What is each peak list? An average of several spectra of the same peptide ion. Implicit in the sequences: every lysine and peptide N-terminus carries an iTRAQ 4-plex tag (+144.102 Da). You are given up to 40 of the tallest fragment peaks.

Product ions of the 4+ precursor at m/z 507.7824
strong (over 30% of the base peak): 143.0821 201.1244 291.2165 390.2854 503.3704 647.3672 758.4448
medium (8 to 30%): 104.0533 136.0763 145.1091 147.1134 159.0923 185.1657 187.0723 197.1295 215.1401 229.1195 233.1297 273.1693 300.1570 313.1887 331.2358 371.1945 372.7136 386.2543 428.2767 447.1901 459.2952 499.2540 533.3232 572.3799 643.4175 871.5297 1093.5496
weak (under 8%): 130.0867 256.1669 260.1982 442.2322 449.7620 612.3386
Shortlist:
1) QLFNPYGEITSMIVK, 99%
Calculated mass: 2027.1005 Da
Order taken from the database: P5-E8, I9-M12
Fragment assignments:
y1 291.2165
y2 390.2854
y3 503.3704
b1 273.1693
b2 386.2543
b3 533.3232
b4 647.3672
b8 1093.5496
internal-GE 187.0723
internal-IT-H2O 197.1295
internal-IT 215.1401
internal-GEI 300.1570
internal-PYGE 447.1901
imm(M) 104.0533
imm(Y) 136.0763
intact tag 145.1091

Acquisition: Species of origin: Plasmodium falciparum. Fragmentation technique: HCD.